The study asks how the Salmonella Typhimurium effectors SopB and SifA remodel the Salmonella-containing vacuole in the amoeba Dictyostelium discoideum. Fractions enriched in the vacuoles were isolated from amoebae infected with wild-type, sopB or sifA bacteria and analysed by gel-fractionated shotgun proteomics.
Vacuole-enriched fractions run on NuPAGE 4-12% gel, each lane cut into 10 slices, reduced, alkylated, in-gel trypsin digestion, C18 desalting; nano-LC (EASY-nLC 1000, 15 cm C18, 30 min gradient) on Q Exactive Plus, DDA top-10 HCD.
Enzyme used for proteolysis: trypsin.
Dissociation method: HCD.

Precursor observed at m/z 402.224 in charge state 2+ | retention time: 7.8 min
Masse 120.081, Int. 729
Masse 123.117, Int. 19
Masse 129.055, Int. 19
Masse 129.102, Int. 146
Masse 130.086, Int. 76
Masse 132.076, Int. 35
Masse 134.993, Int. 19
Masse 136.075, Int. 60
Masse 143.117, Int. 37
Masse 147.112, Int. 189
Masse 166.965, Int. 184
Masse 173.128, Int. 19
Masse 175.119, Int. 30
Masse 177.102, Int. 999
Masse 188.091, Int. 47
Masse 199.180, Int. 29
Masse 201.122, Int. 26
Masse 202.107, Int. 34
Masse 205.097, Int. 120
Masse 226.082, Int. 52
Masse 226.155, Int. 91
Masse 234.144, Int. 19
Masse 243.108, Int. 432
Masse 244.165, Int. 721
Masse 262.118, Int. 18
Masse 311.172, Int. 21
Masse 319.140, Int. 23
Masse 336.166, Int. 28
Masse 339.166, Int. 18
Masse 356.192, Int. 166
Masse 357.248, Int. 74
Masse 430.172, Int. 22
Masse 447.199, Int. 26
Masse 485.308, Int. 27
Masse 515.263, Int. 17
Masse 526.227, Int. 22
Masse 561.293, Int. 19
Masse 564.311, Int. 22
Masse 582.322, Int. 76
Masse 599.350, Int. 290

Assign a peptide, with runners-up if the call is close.
GFNQIPK (confident, 99%)

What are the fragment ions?
120.081 imm F; 129.102 y(1)-H2O; 130.086 y(1)-NH3; 147.112 y(1); 177.102 a(2); 205.097 b(2); 226.155 y(2)-H2O; 243.108 internal NQ; 244.165 y(2); 262.118 internal FN; 319.140 b(3); 356.192 internal NQI; 357.248 y(3); 430.172 b(4)-NH3; 447.199 b(4); 485.308 y(4); 582.322 y(5)-NH3; 599.350 y(5)